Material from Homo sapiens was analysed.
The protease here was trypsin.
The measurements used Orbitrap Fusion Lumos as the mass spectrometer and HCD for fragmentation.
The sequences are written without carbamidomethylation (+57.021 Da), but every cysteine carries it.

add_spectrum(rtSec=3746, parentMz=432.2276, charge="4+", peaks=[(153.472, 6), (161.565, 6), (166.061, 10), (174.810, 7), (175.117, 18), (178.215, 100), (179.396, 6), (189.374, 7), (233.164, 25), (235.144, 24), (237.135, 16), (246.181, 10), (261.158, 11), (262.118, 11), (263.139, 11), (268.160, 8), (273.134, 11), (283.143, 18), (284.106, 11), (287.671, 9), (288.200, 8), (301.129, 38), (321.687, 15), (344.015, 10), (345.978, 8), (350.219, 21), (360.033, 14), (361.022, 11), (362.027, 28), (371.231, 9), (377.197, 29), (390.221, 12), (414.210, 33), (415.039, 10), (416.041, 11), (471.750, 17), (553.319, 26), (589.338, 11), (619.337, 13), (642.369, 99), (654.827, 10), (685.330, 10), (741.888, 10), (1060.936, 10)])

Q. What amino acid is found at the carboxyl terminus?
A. Arginine, i.e. R.

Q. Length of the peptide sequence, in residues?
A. The peptide has 13 residues.

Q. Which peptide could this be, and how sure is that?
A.
1. FIFNYVYHPK(+114.04)GAR - 0.99

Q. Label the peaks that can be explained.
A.
- 642.37: y_5
- 233.16: a_2
- 175.12: y_1
- 471.75: y_7++
- 321.69: y_5++
- 390.22: y_6++
- 261.16: b_2
- 685.33: b_5

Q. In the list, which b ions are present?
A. b2 and b5.

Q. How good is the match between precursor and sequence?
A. The error is +1.5 ppm, given a calculated m/z of 432.2270.